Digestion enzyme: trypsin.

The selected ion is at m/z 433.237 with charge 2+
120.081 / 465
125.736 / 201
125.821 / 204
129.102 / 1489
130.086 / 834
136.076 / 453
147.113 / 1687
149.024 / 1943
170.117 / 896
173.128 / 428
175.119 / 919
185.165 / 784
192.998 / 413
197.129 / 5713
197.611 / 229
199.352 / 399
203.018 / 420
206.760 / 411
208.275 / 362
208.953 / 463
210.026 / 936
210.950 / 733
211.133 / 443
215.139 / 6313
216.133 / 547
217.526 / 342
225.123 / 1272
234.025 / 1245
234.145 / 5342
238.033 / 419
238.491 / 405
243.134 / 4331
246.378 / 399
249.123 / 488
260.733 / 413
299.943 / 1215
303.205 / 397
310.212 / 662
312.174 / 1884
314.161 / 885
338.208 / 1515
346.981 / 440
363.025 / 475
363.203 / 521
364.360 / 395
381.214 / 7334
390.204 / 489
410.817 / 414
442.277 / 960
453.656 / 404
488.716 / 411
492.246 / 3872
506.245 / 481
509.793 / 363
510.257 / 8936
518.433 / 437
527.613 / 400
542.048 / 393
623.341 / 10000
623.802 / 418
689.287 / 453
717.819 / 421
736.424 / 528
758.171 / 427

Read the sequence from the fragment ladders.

Neutral precursor mass: 864.459 Da, from m/z 433.237 at charge 2+.

y series, C-terminal residue first, counted from water plus a proton (19.018):
y1 147.113: +128.095 = K
y2 234.145: +87.032 = S
y3 381.214: +147.069 = F
y4 510.257: +129.043 = E
y5 623.341: +113.084 = L/I
y6 736.424: +113.083 = L/I
MH+ exceeds the last y ion by 129.04, corresponding to E

Record: peptide ELLEFSK, matched; mass 864.459 Da, calculated. The ladders do not distinguish L from I.

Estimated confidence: 0.99
Fragment ions: immonium F = 120.081 | y1-H2O = 129.102 | y1-NH3 = 130.086 | y1 = 147.113 | a2 = 215.139 | y2-H2O = 216.133 | b2-H2O = 225.123 | y2 = 234.145 | b2 = 243.134 | y5²⁺ = 312.174 | b3-H2O = 338.208 | y3-H2O = 363.203 | y3 = 381.214 | internal LEF = 390.204 | y4-H2O = 492.246 | y4 = 510.257 | y5 = 623.341 | y6 = 736.424